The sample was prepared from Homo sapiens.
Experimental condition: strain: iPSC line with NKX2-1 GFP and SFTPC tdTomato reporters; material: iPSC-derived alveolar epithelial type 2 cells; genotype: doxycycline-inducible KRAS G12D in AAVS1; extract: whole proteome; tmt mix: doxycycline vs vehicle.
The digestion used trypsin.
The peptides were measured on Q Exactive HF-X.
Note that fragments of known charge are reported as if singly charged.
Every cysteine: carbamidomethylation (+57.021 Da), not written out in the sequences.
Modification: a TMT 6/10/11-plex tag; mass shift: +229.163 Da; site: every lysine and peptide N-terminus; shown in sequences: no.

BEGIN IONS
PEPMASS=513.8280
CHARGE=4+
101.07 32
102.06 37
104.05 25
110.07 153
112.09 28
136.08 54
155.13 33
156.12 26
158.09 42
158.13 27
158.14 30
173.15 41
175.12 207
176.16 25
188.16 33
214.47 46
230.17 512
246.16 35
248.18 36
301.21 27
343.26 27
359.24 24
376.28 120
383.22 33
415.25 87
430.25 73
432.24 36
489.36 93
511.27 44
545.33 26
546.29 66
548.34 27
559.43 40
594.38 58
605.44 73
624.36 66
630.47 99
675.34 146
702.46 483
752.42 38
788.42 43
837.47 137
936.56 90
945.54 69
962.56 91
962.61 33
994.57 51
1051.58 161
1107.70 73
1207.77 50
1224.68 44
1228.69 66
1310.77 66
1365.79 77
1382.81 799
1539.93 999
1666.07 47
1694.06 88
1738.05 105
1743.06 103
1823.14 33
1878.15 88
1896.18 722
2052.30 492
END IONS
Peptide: LQKLHEKELAR (prob. 90%)
Elemental formula: C84[13C]12H165N22[15N]3O23
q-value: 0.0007
From protein: Golgin subfamily A member 4 (GOLGA4, Q13439)
Residues: 481-491
Observed mass: 2051.283 Da
Fragment annotation: 175.12 [y1] | 246.16 [y2] | 359.24 [y3] | 343.26 [b1] | 1207.77 [b6] | 1694.06 [b8] | 158.09 [y1-NH3] | 1666.07 [a8] | 2052.30 [prec] | 101.07 [Imm-Q] | 102.06 [Imm-E] | 110.07 [Imm-H] | 112.09 [Imm-R-NH3] | 230.17 [whole tag]